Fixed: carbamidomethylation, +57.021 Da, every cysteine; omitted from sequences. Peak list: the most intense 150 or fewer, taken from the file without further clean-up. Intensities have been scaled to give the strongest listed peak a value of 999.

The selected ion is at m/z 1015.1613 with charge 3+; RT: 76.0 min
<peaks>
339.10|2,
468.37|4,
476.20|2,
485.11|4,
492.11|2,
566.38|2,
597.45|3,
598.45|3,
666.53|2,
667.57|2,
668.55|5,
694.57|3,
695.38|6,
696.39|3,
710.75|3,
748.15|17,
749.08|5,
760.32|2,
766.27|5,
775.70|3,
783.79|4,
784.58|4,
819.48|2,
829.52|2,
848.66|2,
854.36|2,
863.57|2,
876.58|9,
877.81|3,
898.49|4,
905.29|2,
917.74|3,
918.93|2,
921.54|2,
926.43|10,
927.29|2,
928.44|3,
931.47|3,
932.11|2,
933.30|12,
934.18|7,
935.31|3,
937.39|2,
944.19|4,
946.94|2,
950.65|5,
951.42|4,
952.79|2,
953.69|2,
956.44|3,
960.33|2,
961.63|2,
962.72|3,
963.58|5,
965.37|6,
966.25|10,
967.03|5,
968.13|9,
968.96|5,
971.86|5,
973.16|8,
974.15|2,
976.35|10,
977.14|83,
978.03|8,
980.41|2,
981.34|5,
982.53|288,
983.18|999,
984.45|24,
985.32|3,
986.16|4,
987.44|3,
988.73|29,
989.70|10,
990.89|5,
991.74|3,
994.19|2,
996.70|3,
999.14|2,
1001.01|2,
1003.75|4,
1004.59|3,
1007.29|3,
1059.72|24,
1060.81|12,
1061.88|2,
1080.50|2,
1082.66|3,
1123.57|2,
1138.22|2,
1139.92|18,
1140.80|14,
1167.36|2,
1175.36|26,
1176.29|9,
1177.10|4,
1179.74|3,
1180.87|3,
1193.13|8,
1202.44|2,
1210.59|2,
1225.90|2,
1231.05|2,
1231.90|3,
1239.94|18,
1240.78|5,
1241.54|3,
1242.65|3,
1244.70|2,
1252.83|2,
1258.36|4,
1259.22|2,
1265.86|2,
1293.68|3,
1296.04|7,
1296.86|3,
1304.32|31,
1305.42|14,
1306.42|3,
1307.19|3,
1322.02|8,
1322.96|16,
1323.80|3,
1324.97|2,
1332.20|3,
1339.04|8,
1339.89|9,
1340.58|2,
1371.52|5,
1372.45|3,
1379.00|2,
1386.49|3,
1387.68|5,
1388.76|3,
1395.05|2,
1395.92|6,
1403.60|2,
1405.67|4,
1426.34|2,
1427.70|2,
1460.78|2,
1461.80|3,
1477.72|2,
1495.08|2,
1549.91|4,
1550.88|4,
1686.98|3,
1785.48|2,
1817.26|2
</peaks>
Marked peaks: 1059.72 y20^2; 1175.36 y22^2 +AC; 1304.32 y24^2 +EE
Call: RLS[Phospho]EEACPGVLSVAPTVTQPPGREEQR (confidence 0.90)
Modified residues: phosphorylation on S3
Elemental formula: C124H208N39O46PS
Calculated mass: 3042.4594 Da
Error: +0.9 ppm
Bond coverage: 3 of 26
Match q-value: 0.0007
From protein: A-kinase anchor protein 1, mitochondrial (Akap1, O08715)
Organism: Mus musculus
Observed mass: 3042.462 Da

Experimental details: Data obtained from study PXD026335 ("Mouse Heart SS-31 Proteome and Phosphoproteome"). The biological source of the sample is Mus musculus. The sample: material: heart; extract: phosphopeptide enrichment (Fe-IMAC); method: LTQ Orbitrap Velos, CID ion trap MS/MS. The digest was prepared with trypsin. Fragmentation mode: CID. Fragment tolerance: 0.5 m/z.